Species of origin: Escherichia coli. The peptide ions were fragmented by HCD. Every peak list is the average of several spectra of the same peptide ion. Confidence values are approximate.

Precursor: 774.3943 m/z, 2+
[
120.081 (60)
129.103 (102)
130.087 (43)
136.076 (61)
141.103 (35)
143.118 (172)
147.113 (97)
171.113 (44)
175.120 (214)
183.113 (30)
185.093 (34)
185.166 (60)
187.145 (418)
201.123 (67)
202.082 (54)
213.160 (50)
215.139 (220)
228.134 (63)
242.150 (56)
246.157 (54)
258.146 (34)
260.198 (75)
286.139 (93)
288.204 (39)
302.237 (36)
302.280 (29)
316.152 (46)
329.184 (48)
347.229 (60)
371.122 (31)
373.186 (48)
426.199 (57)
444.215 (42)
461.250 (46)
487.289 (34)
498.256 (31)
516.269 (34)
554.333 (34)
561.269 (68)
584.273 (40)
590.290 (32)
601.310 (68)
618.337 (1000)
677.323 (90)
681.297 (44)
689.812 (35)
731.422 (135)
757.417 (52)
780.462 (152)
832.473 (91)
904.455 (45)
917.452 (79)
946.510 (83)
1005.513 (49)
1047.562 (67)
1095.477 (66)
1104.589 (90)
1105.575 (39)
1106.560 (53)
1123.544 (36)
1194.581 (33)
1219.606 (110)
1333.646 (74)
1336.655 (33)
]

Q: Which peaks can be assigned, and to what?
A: 175.120 y1, 246.157 y2, 618.337 y5, 731.422 y6, 832.473 y7, 946.510 y8, 1047.562 y9, 1104.589 y10, 1219.606 y11, 1333.646 y12, 215.139 b2, 329.184 b3, 444.215 b4, 601.310 y5-NH3, 426.199 b4-H2O, 584.273 b6-H2O, 187.145 a2, 228.134 internal-LN, 373.186 internal-PFQ, 120.081 immonium F, 1105.575 y10 13C, 1106.560 y10 13C2

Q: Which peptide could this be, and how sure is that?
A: TLNN[+0.9840]GTNTIPFQAR
Confidence in the match: 0.99

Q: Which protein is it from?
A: Type-1 fimbrial protein, A chain (fimA, P04128), residues 146 to 159.

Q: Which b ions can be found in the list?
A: b2, b3 and b4.

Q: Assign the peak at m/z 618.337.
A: The identity of the m/z 618.337 peak is y5: the last 5 residues (PFQAR), charge 1+.